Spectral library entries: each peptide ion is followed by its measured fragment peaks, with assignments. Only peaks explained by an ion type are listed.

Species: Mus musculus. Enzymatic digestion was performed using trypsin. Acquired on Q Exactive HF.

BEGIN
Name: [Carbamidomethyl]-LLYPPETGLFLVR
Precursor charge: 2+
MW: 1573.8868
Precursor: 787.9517
(120.08, 4.3) <imm. F>
(143.12, 30.9) <a1>
(175.12, 5.1) <y1>
(195.11, 1.0) <PP internal>
(199.11, 1.8) <PE-CO internal>
(227.10, 2.5) <PE internal>
(256.20, 55.2) <a2>
(284.20, 22.3) <b2>
(324.16, 1.4) <PPE internal>
(534.34, 1.7) <y4>
(595.31, 1.7) <PPETGL internal>
(704.45, 3.6) <y6>
(805.50, 13.6) <y7>
(934.54, 8.0) <y8>
(1013.58, 2.8) <y9-H2O>
(1031.59, 34.6) <y9>
(1110.64, 2.3) <y10-H2O>
(1111.62, 3.5) <y10-NH3>
(1128.64, 100.0) <y10>
(1291.70, 26.4) <y11>
(1404.78, 1.1) <y12>
END
Reliability: very likely

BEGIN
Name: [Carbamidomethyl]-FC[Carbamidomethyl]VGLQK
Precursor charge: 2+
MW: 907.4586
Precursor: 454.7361
(72.08, 7.9) <imm. V>
(84.04, 6.0) <imm. Q-NH3>
(84.08, 12.1) <imm. K-NH3>
(86.10, 21.5) <imm. L/I>
(101.07, 9.2) <imm. Q>
(120.08, 26.3) <imm. F>
(129.10, 24.0) <y1-H2O>
(130.09, 7.3) <y1-NH3>
(133.04, 4.8) <imm. C(cam)>
(143.12, 6.6) <GL-CO internal>
(147.11, 11.3) <y1>
(171.11, 2.9) <GL internal>
(177.10, 100.0) <a1>
(232.11, 4.8) <C[Carbamidomethyl]V-CO internal>
(242.15, 2.6) <LQ internal>
(257.16, 7.8) <y2-H2O>
(258.14, 15.6) <y2-NH3>
(260.11, 3.6) <C[Carbamidomethyl]V internal>
(270.18, 3.4) <VGL internal>
(275.17, 6.7) <y2>
(299.17, 3.7) <GLQ internal>
(317.13, 12.2) <C[Carbamidomethyl]VG internal>
(337.13, 2.9) <a2>
(365.13, 5.4) <b2>
(388.25, 2.5) <y3>
(398.24, 3.2) <VGLQ internal>
(428.25, 3.1) <y4-NH3>
(430.21, 3.4) <C[Carbamidomethyl]VGL internal>
(445.28, 21.7) <y4>
(521.22, 4.0) <b4>
(544.35, 19.0) <y5>
(687.35, 2.5) <y6-NH3>
(704.38, 6.3) <y6>
END
Reliability: very likely

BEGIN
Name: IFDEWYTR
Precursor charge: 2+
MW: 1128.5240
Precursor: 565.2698
(84.04, 3.0) <imm. E-H2O>
(86.10, 100.0) <imm. L/I>
(102.06, 2.5) <imm. E>
(120.08, 49.0) <imm. F>
(136.08, 6.2) <imm. Y>
(158.09, 3.2) <y1-NH3>
(175.12, 11.8) <y1>
(233.17, 33.9) <a2>
(235.11, 1.4) <FD-CO internal>
(245.08, 3.3) <DE internal>
(259.14, 3.4) <y2-NH3>
(261.16, 3.8) <b2>
(263.10, 4.4) <FD internal>
(265.12, 1.2) <YT internal>
(276.17, 3.9) <y2>
(298.12, 1.1) <EW-H2O internal>
(316.13, 1.0) <EW internal>
(376.19, 3.3) <b3>
(392.14, 2.6) <FDE internal>
(422.20, 3.7) <y3-NH3>
(431.16, 3.8) <DEW internal>
(439.23, 8.7) <y3>
(608.29, 1.8) <y4-NH3>
(625.31, 24.6) <y4>
(736.34, 1.9) <y5-H2O>
(754.35, 28.7) <y5>
(869.38, 41.8) <y6>
(1016.44, 19.8) <y7>
END
Reliability: near certain